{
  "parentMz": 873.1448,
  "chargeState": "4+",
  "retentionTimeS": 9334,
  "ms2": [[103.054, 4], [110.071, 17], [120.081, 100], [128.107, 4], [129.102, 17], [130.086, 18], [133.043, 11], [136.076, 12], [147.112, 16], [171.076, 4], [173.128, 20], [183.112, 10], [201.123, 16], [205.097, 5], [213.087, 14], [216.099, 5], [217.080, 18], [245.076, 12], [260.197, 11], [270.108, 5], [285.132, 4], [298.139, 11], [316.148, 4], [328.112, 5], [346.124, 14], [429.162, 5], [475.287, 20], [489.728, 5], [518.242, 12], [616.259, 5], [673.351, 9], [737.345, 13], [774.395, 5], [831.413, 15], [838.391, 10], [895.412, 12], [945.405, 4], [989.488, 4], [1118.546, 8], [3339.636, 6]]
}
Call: VTDETSGC[Carbamidomethyl]SLTC[Carbamidomethyl]AQFHPDGLIFGTGTM[Oxidation]DSQIK
How sure: highly likely, 90%
Competing matches: none close
Elemental formula: C146H229N39O54S3 | Theoretical neutral mass: 3488.5534 Da | Cleavages seen: 8 of 31 | Source protein: Pre-mRNA-processing factor 19 (PRPF19, Q9UMS4) | Location: 344-375 | Measured neutral mass: 3488.550 Da
Assignments:
mz,ion
110.071,imm(H)
120.081,imm(F)
129.102,y1-H2O
130.086,y1-NH3
133.043,imm(C(cam))
147.112,y1
173.128,a2
183.112,b2-H2O
201.123,b2
205.097,internal-FG
213.087,internal-PD
216.099,internal-SQ
217.080,internal-TD
245.076,internal-DE
260.197,y2
270.108,internal-PDG
285.132,internal-FH
298.139,b3-H2O
316.148,b3
328.112,internal-TDE-H2O
346.124,internal-TDE
475.287,y4
489.728,y9-H2O^2
518.242,y10-H2O^2
673.351,y6-CH4SO
737.345,y6
774.395,y7-CH4SO
831.413,y8-CH4SO
838.391,y7
895.412,y8
989.488,y10-CH4SO

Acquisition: Organism: Homo sapiens. Protein cleavage by trypsin. Tandem mass spectra were obtained by HCD.